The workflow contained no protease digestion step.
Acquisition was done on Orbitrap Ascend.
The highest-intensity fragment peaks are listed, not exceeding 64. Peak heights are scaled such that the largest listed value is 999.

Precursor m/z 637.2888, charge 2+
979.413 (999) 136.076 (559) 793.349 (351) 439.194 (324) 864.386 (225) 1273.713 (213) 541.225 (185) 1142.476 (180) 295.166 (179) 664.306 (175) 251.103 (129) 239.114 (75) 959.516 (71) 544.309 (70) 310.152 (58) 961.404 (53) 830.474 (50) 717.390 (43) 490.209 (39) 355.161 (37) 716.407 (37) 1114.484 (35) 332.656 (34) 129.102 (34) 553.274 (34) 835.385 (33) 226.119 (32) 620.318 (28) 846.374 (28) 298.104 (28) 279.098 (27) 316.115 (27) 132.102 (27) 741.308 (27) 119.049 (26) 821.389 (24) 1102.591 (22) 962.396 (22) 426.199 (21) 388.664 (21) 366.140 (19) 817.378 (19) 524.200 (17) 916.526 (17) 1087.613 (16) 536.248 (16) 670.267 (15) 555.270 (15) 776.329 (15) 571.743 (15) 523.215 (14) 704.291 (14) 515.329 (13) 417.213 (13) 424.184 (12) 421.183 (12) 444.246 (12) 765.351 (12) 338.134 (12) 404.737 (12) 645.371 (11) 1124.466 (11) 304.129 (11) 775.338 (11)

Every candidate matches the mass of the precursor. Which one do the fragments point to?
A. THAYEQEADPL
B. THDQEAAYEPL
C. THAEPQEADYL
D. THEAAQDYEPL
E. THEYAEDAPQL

Answer: C
Ion types: b and y; matched: 6 for A, 5 for B, 15 for C, 7 for D and 4 for E.

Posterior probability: 99%
Assignments: y1 = 132.10 | Y immonium = 136.08 | int PQ = 226.12 | b2 = 239.11 | int DY-CO = 251.10 | int DY = 279.10 | y2 = 295.17 | int EAD-H2O = 298.10 | b3 = 310.15 | int EAD = 316.12 | b6^2 = 332.66 | int EPQ = 355.16 | b7-NH3^2 = 388.66 | b4-H2O = 421.18 | b8-NH3^2 = 424.18 | int AEPQ = 426.20 | b4 = 439.19 | b9^2 = 490.21 | b5 = 536.25 | int PQEAD = 541.23 | b10^2 = 571.74 | b6 = 664.31 | int PQEADY = 704.29 | a7 = 765.35 | b7-H2O = 775.34 | b7-NH3 = 776.33 | b7 = 793.35 | y7-H2O = 817.38 | y7 = 835.39 | b8-H2O = 846.37 | b8 = 864.39 | b9-H2O = 961.40 | b9 = 979.41 | a10 = 1114.48 | b10-H2O = 1124.47 | b10 = 1142.48